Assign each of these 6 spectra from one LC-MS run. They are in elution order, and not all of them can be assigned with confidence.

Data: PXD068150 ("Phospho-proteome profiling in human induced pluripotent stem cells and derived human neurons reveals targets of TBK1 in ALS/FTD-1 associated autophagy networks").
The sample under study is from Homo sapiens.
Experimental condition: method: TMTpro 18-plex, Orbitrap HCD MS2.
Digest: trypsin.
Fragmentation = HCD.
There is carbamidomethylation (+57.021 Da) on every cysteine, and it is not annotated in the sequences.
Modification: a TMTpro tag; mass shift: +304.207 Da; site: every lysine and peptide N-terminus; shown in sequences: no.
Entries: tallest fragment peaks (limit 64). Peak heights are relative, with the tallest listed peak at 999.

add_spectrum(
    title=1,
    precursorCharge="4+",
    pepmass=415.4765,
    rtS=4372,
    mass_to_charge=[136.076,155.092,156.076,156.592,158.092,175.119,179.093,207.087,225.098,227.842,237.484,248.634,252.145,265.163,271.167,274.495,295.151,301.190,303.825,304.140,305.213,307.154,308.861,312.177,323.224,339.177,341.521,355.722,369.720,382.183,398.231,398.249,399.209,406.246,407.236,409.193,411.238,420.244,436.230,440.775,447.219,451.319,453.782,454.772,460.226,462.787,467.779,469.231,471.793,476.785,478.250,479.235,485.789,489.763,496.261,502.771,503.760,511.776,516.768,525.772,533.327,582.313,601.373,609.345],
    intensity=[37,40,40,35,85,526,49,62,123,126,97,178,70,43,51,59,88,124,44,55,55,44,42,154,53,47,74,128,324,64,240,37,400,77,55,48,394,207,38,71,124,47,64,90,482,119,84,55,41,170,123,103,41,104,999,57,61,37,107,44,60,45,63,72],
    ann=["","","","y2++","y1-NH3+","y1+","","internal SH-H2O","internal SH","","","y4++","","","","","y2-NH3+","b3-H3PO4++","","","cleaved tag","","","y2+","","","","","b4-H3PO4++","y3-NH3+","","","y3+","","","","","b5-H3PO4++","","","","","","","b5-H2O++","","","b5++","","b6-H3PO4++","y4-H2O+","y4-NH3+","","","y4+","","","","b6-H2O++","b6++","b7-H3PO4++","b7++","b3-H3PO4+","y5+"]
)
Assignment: RAS[+79.9663]HTLLPSHR, probability 99%
Mods: phosphorylation on S3 | Elemental formula: C62[13C]7H117N22[15N]2O21P | Calculated mass: 1657.8738 Da | Cleavages seen: 6 of 10 | Measured neutral mass: 1657.877 Da

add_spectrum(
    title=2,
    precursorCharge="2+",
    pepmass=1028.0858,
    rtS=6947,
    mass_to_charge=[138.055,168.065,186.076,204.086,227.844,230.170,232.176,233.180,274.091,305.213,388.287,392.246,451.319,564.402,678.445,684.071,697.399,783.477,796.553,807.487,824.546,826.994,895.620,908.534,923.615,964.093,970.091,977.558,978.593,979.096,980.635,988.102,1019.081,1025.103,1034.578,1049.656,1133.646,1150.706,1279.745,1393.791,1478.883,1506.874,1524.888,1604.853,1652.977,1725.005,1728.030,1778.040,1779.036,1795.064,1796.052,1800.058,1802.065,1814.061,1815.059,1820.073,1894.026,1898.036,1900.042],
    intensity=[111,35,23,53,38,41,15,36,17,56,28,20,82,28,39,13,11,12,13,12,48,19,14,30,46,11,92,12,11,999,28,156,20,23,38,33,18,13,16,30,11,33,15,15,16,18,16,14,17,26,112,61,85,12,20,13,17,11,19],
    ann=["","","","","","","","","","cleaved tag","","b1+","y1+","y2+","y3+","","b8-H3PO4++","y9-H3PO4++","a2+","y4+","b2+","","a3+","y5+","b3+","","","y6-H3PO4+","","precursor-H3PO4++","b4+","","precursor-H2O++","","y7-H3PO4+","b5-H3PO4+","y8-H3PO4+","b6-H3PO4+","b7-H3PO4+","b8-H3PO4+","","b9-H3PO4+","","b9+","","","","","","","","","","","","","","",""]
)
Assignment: SKVGS[+79.9663]TENIK, probability 98%
Mods: phosphorylation on S5 | Elemental formula: C68[13C]21H155N16[15N]6O29P | Calculated mass: 2054.1595 Da | Cleavages seen: 9 of 9 | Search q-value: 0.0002 | Measured neutral mass: 2054.157 Da

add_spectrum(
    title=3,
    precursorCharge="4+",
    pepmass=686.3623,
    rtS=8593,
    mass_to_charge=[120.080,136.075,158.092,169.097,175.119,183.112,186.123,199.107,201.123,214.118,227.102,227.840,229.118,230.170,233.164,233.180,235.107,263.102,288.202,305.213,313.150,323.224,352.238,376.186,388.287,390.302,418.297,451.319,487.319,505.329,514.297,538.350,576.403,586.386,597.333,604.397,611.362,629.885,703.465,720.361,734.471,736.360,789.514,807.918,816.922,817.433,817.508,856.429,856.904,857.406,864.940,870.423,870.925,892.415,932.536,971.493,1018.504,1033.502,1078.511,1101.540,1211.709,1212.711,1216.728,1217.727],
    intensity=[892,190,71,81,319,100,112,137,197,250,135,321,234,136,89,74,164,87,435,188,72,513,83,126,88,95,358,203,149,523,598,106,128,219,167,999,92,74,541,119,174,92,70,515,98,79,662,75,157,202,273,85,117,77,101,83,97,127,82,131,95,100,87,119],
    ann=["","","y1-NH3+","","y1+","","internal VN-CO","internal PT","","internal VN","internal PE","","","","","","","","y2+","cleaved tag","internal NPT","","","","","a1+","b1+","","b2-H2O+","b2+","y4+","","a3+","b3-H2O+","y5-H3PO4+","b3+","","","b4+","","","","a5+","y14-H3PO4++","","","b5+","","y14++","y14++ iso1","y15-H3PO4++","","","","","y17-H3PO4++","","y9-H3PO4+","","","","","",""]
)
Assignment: ISVVNVNPTNIRPHSDT[+79.9663]PEIR, probability 95%
Mods: phosphorylation on T17 | Elemental formula: C109[13C]7H194N33[15N]2O39P | Calculated mass: 2741.4186 Da | Cleavages seen: 9 of 20 | Measured neutral mass: 2741.420 Da

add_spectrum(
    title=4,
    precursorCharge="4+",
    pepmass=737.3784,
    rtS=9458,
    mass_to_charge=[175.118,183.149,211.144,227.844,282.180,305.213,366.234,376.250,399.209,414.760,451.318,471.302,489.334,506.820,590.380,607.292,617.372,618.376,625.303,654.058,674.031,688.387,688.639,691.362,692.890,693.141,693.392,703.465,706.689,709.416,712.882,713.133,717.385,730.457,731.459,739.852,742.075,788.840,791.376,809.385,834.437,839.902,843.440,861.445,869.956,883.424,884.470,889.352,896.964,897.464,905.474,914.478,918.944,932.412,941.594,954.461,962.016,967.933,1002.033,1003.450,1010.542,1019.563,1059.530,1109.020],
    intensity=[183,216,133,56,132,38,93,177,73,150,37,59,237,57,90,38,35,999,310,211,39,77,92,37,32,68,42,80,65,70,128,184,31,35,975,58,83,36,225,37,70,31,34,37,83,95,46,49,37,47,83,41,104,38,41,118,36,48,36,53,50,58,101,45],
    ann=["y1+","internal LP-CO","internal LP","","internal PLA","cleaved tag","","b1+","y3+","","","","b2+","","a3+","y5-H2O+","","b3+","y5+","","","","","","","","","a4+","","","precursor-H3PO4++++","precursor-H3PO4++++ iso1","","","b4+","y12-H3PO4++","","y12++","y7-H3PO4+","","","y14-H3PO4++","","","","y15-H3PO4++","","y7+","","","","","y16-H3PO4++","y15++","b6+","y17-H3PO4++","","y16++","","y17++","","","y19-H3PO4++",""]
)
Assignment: ALELPLAASSIPRPRT[+79.9663]PS[+79.9663]PESHR, probability 98%
Mods: phosphorylation on T16 and phosphorylation on S18 | Elemental formula: C116[13C]7H207N35[15N]2O42P2 | Calculated mass: 2945.4850 Da | Cleavages seen: 12 of 22 | Measured neutral mass: 2945.484 Da

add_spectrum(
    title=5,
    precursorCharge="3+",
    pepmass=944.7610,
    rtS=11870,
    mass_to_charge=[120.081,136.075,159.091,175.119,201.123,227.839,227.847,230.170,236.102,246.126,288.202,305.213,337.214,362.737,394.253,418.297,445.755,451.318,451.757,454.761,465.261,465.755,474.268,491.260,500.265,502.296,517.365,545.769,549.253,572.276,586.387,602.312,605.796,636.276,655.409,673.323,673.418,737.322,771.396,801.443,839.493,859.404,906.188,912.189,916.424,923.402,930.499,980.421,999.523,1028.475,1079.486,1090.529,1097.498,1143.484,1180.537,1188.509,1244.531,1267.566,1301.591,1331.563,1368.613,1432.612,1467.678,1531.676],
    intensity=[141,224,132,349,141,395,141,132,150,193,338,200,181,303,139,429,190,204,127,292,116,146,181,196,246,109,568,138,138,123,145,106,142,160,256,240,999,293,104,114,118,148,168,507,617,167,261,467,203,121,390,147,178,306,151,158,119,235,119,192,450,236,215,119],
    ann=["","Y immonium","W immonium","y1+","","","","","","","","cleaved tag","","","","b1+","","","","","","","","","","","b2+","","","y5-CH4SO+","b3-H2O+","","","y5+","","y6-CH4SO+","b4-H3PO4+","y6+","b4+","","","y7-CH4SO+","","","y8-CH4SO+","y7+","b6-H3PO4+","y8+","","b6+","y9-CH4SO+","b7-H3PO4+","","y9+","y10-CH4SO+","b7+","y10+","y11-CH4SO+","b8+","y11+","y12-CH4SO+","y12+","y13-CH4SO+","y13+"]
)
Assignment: LVSS[+79.9663]PCCIVTSTYGWTANM[+15.9949]ER, probability 55% / LVS[+79.9663]SPCCIVTSTYGWTANM[+15.9949]ER, probability 45%
Measured neutral mass: 2831.261 Da

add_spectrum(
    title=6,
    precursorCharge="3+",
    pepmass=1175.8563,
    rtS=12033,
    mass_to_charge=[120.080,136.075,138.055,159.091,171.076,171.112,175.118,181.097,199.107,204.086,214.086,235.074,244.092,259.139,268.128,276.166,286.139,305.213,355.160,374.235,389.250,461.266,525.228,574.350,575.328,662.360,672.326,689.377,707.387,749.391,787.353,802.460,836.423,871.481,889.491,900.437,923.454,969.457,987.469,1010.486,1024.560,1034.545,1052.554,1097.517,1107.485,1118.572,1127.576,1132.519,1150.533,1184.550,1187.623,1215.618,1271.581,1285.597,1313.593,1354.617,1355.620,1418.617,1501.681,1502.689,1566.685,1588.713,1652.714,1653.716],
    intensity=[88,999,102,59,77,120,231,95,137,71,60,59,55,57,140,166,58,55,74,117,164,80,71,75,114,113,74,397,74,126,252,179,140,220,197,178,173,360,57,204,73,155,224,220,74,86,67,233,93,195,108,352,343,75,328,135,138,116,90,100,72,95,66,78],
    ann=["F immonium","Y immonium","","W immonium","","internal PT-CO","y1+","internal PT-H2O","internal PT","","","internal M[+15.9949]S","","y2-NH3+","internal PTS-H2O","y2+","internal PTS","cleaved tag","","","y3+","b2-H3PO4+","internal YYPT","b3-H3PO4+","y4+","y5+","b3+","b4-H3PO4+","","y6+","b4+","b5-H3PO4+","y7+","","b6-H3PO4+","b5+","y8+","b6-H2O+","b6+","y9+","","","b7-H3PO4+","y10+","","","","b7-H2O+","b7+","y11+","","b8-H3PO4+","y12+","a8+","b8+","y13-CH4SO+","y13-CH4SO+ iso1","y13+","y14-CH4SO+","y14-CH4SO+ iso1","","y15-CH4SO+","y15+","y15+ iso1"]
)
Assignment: S[+79.9663]SLDLSYYPTSSSTSFM[+15.9949]SSSSSSSSWLTR, probability 55% / SS[+79.9663]LDLSYYPTSSSTSFM[+15.9949]SSSSSSSSWLTR, probability 45%
Measured neutral mass: 3524.547 Da